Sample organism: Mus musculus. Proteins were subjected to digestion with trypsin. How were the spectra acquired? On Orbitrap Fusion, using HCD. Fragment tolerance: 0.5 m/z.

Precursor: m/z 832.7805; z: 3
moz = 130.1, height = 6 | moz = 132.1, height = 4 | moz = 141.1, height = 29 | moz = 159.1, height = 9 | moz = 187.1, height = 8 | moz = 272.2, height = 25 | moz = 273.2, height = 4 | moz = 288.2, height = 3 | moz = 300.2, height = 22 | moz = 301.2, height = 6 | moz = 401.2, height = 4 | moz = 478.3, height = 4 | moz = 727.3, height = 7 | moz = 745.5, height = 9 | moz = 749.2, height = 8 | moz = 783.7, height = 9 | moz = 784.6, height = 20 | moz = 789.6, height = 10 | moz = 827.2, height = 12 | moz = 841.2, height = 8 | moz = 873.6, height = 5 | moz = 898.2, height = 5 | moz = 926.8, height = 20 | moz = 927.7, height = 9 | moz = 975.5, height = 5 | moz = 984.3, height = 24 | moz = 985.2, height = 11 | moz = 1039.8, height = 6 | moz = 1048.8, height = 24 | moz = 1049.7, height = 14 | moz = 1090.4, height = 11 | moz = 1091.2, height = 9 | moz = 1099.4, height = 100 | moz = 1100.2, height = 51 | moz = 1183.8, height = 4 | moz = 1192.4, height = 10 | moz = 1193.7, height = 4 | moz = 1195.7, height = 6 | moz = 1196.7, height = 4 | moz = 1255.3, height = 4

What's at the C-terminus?
Lysine (K)

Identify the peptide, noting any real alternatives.
IWTEDGNLASTLGQHKGPIFALK
How sure: 0.99
Alternatives: -

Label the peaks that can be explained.
130.1 [y1-NH3], 159.1 [imm W], 272.2 [a2], 300.2 [b2], 401.2 [b3], 478.3 [y4], 745.5 [y7], 749.2 [y14++], 784.6 [y15++], 827.2 [precursor-H2O+++], 841.2 [y16++], 873.6 [y8], 898.2 [y17++], 926.8 [y18++], 984.3 [y19++], 1039.8 [y20-H2O++], 1048.8 [y20++], 1090.4 [y21-H2O++], 1099.4 [y21++], 1192.4 [y22++], 1195.7 [y11], 1196.7 [y11 13C]

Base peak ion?
It is y21++ at m/z 1099.4: the last 21 residues (TEDGNLASTLGQHKGPIFALK), charge 2+.